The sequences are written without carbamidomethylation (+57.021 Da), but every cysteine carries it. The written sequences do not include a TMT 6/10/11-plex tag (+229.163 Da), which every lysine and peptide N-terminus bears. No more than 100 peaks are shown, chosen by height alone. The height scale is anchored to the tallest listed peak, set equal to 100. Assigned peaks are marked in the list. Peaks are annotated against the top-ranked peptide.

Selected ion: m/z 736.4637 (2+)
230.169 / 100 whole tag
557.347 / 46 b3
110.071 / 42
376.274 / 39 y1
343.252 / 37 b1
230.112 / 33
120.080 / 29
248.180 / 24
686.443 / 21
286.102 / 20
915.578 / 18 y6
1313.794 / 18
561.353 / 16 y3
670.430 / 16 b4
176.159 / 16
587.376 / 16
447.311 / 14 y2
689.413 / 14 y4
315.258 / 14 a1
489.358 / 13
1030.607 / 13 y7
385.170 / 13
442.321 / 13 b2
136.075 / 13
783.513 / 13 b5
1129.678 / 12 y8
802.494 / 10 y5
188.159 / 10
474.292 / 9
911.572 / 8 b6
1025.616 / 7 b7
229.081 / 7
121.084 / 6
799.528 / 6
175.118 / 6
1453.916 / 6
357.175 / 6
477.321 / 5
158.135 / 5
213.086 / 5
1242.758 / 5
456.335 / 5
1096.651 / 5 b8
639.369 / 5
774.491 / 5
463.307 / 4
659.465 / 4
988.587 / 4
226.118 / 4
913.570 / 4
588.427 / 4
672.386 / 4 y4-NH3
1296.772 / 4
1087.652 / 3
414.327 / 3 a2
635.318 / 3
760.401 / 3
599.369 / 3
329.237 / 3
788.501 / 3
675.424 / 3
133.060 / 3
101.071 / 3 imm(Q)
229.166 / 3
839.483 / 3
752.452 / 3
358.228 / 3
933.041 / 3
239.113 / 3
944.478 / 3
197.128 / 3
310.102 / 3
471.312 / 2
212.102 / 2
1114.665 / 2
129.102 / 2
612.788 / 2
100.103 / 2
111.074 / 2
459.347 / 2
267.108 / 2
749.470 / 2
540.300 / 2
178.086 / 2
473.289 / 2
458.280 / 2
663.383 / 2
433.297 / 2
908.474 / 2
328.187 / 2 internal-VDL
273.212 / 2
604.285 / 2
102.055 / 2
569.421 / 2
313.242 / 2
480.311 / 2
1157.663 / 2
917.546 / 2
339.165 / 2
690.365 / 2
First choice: LVDLLQNAK [very high]
Mods: only the fixed ones; Error: -3.2 ppm; Matched intensity: 46%; Cleavages seen: 8 of 8; Protein's organism: Nematostella vectensis; Measured neutral mass: 1470.913 Da; Residues whose order the peaks leave open: none

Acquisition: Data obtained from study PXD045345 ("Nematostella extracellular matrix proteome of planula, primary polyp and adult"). This sample is of Nematostella vectensis origin. Recorded for this sample: material: decellularized mesoglea (extracellular matrix). The digesting enzyme was trypsin. Mass spectrometer used: Q Exactive.